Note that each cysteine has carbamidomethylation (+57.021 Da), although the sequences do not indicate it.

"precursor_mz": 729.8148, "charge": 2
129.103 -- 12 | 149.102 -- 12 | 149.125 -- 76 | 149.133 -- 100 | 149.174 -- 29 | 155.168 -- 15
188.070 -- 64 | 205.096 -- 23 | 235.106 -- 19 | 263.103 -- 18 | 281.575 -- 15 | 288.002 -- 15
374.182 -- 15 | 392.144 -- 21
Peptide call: DFEFPSEMTGIW
Assignment confidence: 0.75
Precursor neutral mass: 1457.615 Da
Ions assigned:
129.103 -- 12 [?] | 149.102 -- 12 [?] | 149.125 -- 76 [?] | 149.133 -- 100 [?] | 149.174 -- 29 [?] | 155.168 -- 15 [?]
188.070 -- 64 [?] | 205.096 -- 23 [y1] | 235.106 -- 19 [a2] | 263.103 -- 18 [b2] | 281.575 -- 15 [?] | 288.002 -- 15 [?]
374.182 -- 15 [?] | 392.144 -- 21 [b3]

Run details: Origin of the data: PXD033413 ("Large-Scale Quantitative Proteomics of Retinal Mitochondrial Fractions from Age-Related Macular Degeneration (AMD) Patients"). Source species: Homo sapiens. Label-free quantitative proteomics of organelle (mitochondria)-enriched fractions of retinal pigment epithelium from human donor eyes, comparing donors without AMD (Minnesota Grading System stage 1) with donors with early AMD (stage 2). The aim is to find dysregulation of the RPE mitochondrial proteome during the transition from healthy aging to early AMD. Recorded for this sample: material: retinal pigment epithelium, organelle-enriched fraction; clinical group: no AMD (Minnesota Grading System stage 1). Proteins were cut into peptides with trypsin. Mass spectrometer used: Orbitrap Fusion Lumos.